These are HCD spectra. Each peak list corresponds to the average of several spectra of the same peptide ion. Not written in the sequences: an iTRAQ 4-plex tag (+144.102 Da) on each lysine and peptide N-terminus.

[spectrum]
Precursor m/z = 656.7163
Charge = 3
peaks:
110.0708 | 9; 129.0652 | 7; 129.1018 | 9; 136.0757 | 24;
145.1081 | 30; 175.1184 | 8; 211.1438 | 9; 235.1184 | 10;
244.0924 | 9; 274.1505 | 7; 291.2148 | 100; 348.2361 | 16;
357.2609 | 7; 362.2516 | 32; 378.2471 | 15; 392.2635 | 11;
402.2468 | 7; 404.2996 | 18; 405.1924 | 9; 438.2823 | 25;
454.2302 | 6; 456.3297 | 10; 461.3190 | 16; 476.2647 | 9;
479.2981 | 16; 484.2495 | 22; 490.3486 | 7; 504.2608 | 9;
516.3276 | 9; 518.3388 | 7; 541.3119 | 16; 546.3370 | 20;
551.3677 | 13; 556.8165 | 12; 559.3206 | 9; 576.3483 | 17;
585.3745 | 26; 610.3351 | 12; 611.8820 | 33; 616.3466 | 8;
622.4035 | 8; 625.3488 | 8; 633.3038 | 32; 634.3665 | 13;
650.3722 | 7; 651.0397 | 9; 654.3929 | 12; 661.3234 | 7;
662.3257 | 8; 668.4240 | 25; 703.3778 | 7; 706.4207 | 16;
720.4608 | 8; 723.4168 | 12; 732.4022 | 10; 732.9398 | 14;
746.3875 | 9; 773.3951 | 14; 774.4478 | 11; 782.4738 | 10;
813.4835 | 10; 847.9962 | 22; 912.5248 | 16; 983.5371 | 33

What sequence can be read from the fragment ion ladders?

The uncharged mass of the precursor at m/z 656.7163 (3+) is 1967.127 Da.

Here is the y series, read from the C-terminus and starting from water plus a proton (19.018):
y1 291.2148: +272.1970 = K(+144.10)
y2 438.2823: +147.0675 = F
y3 551.3677: +113.0854 = L/I
y4 622.4035: +71.0358 = A
Between the last y ion and the whole peptide (MH+): 1345.73 = an unassigned stretch

From the N-terminus, the b series, with one proton (1.007) as its origin:
b1 274.1505: +273.1432 = E with the terminal +144.10
b2 405.1924: +131.0419 = M
b3 504.2608: +99.0684 = V
b4 633.3038: +129.0430 = E
b5 746.3875: +113.0837 = L/I

Joining the ladders at b 746.3875 and y 622.4035: 600.35 = an unassigned stretch

Result: EMVEL<600.35>ALFK, incomplete where a mass is shown. I and L are not distinguished.

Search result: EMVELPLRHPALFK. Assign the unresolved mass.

- PLRHP: calculated 600.350, observed 600.35
Its calculated mass is 1967.127 Da, and the precursor gives 1967.127.

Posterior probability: 0.99
Ions assigned: y1 at 291.2148, y9^2 at 611.8820, b4 at 633.3038, intact tag at 145.1081, y10^2 at 668.4240, y2 at 438.2823, y13^2 at 847.9962, y11^2 at 732.9398, y3 at 551.3677, b8^2 at 556.8165, y12^2 at 782.4738, precursor-17^3 at 651.0397, b3 at 504.2608, imm H at 110.0708, b5 at 746.3875, a3 at 476.2647, b2 at 405.1924, b9^2 at 625.3488, y4 at 622.4035, b9-18^2 at 616.3466, b1 at 274.1505